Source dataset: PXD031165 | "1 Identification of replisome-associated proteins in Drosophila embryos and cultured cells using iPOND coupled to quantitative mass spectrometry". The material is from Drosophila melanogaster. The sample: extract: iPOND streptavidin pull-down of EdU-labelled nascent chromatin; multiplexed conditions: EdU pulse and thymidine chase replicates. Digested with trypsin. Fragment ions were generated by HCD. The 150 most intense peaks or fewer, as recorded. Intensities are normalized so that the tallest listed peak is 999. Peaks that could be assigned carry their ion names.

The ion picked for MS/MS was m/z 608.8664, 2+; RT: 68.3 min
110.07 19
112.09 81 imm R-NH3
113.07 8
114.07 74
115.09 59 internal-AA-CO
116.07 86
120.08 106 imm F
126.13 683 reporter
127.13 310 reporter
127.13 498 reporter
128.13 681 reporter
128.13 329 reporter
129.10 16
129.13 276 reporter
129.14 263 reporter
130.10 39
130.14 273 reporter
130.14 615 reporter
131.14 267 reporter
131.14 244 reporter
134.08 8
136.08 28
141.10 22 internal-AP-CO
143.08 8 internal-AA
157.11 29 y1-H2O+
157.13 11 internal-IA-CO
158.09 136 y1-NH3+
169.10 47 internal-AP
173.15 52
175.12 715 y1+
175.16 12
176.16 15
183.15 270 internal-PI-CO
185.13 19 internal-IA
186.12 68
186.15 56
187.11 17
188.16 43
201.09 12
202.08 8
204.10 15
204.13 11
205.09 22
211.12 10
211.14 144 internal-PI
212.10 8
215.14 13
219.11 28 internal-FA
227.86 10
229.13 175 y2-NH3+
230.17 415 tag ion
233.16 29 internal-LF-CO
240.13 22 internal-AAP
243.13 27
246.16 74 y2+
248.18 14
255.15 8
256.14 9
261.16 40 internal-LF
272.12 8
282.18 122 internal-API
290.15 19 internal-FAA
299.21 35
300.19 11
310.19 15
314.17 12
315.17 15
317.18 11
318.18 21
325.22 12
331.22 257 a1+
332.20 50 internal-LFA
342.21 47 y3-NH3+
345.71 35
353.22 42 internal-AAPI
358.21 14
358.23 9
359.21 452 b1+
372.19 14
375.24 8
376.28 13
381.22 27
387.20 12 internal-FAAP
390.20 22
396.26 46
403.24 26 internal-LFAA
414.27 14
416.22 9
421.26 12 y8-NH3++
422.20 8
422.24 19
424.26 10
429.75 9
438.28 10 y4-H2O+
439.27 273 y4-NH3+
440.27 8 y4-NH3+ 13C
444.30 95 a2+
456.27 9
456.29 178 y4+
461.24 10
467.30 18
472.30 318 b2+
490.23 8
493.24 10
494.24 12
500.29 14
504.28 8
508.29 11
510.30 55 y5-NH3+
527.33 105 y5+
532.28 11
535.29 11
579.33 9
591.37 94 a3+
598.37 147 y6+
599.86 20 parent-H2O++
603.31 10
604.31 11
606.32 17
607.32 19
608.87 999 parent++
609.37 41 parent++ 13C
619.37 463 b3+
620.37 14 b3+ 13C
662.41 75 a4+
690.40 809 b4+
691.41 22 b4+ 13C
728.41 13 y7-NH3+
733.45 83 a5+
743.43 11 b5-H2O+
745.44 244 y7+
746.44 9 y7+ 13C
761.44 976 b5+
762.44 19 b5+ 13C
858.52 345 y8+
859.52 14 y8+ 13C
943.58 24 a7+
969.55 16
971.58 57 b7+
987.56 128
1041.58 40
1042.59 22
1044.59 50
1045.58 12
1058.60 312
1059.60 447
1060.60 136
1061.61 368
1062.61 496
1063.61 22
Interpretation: (tmt)-ELFAAPIAR
Confidence in the match: 99%
Formula: C54[13C]4H94N13[15N]O14 | Precursor error: +0.3 ppm | Backbone bonds with an ion: 7 of 8 | Order not fixed by the main ion series: P6-I7